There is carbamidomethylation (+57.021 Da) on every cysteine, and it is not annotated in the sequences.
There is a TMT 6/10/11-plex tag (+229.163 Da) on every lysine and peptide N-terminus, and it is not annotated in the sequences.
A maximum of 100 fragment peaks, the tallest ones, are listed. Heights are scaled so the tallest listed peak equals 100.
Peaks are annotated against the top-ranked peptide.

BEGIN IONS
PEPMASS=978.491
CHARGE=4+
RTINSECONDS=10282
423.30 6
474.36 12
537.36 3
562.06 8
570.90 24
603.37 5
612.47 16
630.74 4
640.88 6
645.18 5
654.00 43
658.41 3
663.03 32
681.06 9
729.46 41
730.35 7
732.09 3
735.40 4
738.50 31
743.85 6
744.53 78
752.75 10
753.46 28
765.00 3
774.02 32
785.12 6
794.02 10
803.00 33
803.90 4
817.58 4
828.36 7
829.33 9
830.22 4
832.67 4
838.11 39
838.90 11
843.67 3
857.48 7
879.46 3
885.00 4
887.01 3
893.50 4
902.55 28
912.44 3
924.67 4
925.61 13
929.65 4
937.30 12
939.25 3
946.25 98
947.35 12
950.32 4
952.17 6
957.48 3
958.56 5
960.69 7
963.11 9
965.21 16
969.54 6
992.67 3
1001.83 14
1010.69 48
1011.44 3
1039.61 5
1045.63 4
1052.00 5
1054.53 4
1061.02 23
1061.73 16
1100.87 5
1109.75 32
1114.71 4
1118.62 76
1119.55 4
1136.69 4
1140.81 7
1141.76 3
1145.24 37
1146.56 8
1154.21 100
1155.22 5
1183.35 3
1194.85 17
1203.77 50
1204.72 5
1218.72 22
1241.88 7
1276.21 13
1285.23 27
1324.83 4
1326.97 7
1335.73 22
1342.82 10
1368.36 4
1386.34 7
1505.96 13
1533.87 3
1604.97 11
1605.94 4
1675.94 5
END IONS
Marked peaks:
b2	474.36
b9(2+)	570.90
y3-17	612.47
b4	658.41
y9(2+)	681.06
b5	729.46
b5 M+1	730.35
y10(2+)	738.50
b12(2+)	753.46
y11(2+)	774.02
y19(3+) or b13(2+)	803.00
y12(2+)	838.11
y13(2+)	902.55
b7	925.61
y14(2+) or b16(2+)	946.25
y6	958.56
y15(2+)	1010.69
b8	1039.61
b18(2+)	1054.53
y16(2+)	1061.02
y17(2+)	1118.62
y18-18(2+)	1145.24
y29(3+)	1146.56
y18(2+)	1154.21
y19-18(2+)	1194.85
y19(2+)	1203.77
b21(2+)	1218.72
b22(2+) or y20-18(2+)	1276.21
y20(2+)	1285.23
y21(2+)	1335.73
b11	1342.82
y22(2+)	1386.34
b12	1505.96
b26(2+)	1533.87
b13	1604.97
b13 M+1	1605.94
b14	1675.94
Ranking: {"LMPSAPVNTTTYVADTESEQADTWDLSERPK": "99%"}
Intensity explained: 64%
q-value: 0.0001
Protein's organism: Homo sapiens

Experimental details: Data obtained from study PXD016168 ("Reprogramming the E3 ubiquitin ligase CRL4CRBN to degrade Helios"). The sample was taken from Homo sapiens. Recorded for this sample: run type: fraction series; strain: Jurkat; material: cells; health: T-cell acute lymphoblastic leukemia cell line; time: 4 hours; tmt channels: vehicle (DMSO) x3, ALV1 1 µM, ALV2 1 µM; fraction: 14. Protease: trypsin. Note that the data were acquired on Orbitrap Fusion Lumos with CID fragmentation. The fragment scans are low resolution (about ±0.5 m/z).